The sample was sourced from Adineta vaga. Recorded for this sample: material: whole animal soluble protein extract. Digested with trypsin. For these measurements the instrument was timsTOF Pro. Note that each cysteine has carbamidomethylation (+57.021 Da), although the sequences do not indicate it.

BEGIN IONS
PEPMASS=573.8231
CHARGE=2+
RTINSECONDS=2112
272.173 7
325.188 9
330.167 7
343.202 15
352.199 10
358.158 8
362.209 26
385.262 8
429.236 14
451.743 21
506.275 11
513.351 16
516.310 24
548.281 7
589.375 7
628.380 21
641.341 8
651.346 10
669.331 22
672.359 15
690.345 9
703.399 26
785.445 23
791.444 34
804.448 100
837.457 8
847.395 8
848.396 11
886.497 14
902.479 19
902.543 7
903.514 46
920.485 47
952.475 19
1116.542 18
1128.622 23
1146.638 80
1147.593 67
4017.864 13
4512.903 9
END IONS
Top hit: KDVESIITNK
Estimated confidence: medium, 70%
Next best: KDEVSIITNK (very low, 5%)
The order of two neighbouring residues is in doubt.
Neutral mass: 1145.632 Da
Ion assignments (top candidate): b3-H2O = 325.188, internal ESI = 330.167, b3 = 343.202, y3 = 362.209, internal VESI = 429.236, b6 = 672.359, b7 = 785.445, y7 = 804.448, b8 = 886.497, y8 = 903.514, precursor = 1146.638